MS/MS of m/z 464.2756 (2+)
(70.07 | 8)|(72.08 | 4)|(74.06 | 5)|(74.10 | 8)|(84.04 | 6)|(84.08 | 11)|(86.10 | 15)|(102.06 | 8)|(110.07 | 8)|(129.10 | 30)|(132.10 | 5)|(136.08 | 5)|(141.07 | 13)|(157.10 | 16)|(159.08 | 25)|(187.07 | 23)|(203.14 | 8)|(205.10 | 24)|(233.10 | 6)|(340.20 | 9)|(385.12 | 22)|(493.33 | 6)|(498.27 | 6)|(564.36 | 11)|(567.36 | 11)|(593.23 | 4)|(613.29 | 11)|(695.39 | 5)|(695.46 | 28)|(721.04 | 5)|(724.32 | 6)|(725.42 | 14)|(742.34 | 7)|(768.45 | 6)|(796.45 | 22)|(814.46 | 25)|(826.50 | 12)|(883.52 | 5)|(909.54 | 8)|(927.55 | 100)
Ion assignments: 132.10 y(1) +L, 203.14 y(2) +A, 340.20 y(3) +H, 567.36 y(5) +KV, 695.46 y(6) +K, 826.50 y(7) +M, 233.10 b(2) +TM, 725.42 b(6), 796.45 b(7) +A, 74.06 a(1), 205.10 a(2), 768.45 a(7), 927.55 precursor, 493.33 KKVH internal, 72.08 immonium V, 84.08 immonium K-NH3, 86.10 immonium L/I, 110.07 immonium H
ID: TMKKVHAL
Match confidence: 99%
Competing matches: nothing close
Mods: none
Chemical formula: C41H74N12O10S
Cleavages seen: 6 of 7
Taxon: Homo sapiens
Measured neutral mass: 926.537 Da

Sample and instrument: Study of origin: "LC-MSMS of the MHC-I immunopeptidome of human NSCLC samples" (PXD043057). Sampled organism(s): Homo sapiens. The analysis was done without digesting the sample with a protease. Spectra from orbitrap.